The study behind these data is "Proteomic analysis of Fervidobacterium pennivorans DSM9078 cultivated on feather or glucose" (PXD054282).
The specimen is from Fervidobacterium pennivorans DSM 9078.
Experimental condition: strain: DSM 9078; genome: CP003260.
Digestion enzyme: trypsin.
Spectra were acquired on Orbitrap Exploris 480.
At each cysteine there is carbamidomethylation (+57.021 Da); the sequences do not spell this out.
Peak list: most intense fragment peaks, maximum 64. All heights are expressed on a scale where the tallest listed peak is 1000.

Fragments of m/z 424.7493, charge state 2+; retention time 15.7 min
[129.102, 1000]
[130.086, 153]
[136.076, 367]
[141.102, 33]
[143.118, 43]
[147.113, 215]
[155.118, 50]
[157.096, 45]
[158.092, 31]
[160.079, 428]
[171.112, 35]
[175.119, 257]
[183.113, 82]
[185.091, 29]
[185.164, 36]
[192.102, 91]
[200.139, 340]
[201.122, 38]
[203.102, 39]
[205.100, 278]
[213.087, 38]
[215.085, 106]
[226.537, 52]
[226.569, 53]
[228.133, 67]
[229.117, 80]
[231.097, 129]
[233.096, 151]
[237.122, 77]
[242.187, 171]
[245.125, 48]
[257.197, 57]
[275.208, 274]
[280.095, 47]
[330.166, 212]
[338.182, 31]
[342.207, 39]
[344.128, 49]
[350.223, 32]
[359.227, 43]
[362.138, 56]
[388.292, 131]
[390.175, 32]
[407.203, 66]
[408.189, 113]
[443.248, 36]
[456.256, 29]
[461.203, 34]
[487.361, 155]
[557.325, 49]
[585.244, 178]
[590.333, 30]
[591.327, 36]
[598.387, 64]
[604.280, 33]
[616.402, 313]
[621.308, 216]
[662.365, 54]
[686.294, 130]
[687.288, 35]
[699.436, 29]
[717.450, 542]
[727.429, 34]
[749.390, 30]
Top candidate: MTEVIKK
Chance of being right: 99%
PTMs: none
Elemental formula: C37H69N9O11S
Monoisotopic mass: 847.4837 Da
Mass error: +0.4 ppm
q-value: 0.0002
Stretches of unproven order: none
Labelled peaks: y1-H2O (129.102); y1-NH3 (130.086); y1 (147.113); a2 (205.100); b2-H2O (215.085); b2 (233.096); y2-H2O (257.197); y2 (275.208); int(TEV) (330.166); b3-H2O (344.128); y6-H2O^2 (350.223); y6^2 (359.227); b3 (362.138); y3 (388.292); int(TEVI) (443.248); b4 (461.203); y4 (487.361); y5-H2O (598.387); y5 (616.402); y6-H2O (699.436); y6 (717.450)